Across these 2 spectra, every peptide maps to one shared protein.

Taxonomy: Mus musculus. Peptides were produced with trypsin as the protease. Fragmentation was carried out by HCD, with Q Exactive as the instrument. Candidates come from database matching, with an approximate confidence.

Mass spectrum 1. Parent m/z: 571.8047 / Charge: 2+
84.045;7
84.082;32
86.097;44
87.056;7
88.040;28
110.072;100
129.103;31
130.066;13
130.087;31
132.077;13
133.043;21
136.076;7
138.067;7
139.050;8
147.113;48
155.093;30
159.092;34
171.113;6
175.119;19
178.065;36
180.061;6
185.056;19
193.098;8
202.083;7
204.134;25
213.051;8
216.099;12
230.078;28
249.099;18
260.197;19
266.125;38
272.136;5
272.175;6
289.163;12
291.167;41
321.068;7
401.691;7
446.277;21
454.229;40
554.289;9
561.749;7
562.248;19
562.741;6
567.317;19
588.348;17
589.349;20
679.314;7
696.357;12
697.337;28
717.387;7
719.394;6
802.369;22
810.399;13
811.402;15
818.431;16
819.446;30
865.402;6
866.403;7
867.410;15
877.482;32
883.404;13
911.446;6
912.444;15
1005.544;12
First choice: HQSSGTVWLK [very strong, 99%]
Marked peaks: 84.05 imm. Q-NH3 | 84.08 imm. K-NH3 | 86.10 imm. L/I | 110.07 imm. H | 129.10 y1-H2O | 130.09 y1-NH3 | 147.11 y1 | 159.09 imm. W | 249.10 b2-NH3 | 260.20 y2 | 266.13 b2 | 446.28 y3 | 679.31 b7-H2O | 697.34 b7 | 865.40 b8-H2O | 866.40 b8-H2O 13C | 877.48 y8 | 883.40 b8 | 1005.54 y9
Probably co-isolated: DNTNEIYSGK [z=2] - 204.13 y2 | 230.08 b2 | 291.17 y3 | 454.23 y4 | 567.32 y5 | 696.36 y6 | 810.40 y7 | 911.45 y8

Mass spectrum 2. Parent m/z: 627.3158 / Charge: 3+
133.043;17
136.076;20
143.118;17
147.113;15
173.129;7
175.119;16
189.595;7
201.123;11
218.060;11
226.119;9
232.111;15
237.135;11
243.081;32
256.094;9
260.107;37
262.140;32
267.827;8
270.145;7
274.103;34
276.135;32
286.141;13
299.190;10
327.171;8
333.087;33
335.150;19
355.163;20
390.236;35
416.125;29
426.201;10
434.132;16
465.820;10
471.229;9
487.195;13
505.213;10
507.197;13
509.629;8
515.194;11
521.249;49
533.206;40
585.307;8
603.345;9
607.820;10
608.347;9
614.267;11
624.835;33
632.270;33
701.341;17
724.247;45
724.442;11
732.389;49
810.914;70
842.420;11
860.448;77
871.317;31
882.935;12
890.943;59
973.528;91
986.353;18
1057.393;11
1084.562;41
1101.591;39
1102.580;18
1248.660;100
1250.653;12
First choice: VC[Carbamidomethyl]GDTVFQLQENVKDK [very strong, 99%]
Marked peaks: 133.04 imm. C(cam) | 147.11 y1 | 173.13 int TV-CO | 201.12 int TV | 218.06 int C[Carbamidomethyl]G | 232.11 a2 | 256.09 int GDT-H2O | 260.11 b2 | 262.14 y2 | 274.10 int GDT | 276.14 int FQ | 333.09 int C[Carbamidomethyl]GD | 390.24 y3 | 434.13 int C[Carbamidomethyl]GDT | 515.19 b5-H2O | 533.21 b5 | 603.35 y5 | 614.27 b6-H2O | 624.84 y10²⁺ | 632.27 b6 | 732.39 y6 | 810.91 y14²⁺ | 860.45 y7 | 890.94 y15²⁺ | 973.53 y8 | 1084.56 y9-NH3 | 1101.59 y9 | 1248.66 y10

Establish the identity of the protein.
Integrin alpha-7 (Itga7, Q61738).

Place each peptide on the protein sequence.
HQSSGTVWLK (599-608), VCGDTVFQLQENVKDK (614-629).

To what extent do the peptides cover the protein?
In residues: 26 of 1179, or 2%.